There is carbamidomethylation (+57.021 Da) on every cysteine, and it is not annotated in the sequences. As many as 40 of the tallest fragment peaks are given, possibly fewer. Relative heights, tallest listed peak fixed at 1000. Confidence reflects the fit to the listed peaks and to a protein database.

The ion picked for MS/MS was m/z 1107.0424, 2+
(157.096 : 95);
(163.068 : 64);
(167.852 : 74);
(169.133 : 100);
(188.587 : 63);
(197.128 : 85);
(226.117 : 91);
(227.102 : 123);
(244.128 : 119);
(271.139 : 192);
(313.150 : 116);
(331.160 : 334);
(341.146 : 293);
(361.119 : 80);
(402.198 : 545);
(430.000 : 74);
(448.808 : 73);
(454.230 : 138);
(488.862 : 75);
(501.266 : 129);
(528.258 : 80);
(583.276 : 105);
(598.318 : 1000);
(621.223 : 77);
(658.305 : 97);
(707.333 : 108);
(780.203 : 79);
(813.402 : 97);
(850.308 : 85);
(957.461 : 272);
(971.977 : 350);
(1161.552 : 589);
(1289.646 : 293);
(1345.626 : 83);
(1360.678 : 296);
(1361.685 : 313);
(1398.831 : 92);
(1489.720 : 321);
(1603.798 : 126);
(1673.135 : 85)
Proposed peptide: GVNPENLEAKGFGSSQPVASN[-17.0265]K [0.75]
Fragment ions:
| m/z | ion |
|---|---|
| 157.096 | b2 |
| 169.133 | internal-PV-CO |
| 197.128 | internal-PV |
| 226.117 | y2-H2O |
| 227.102 | y2-NH3 |
| 244.128 | y2 |
| 271.139 | b3 |
| 313.150 | y3-H2O |
| 331.160 | y3 |
| 341.146 | internal-NPE |
| 402.198 | y4 |
| 454.230 | internal-PENL |
| 501.266 | y5 |
| 598.318 | y6 |
| 707.333 | b7-NH3 |
| 813.402 | y8 |
| 957.461 | y10 |
| 971.977 | y19 2+ |
| 1161.552 | y12 |
| 1289.646 | y13 |
| 1360.678 | y14 |
| 1361.685 | y14 iso1 |
| 1489.720 | y15 |

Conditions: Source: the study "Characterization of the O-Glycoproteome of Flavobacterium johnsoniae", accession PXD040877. Sample source (organism): Flavobacterium johnsoniae UW101. Sample details: strain: UW101; extract: SDS-PAGE gel bands, trypsin digest. Proteins were proteolysed with trypsin. What were the spectra measured on? Orbitrap Fusion Lumos.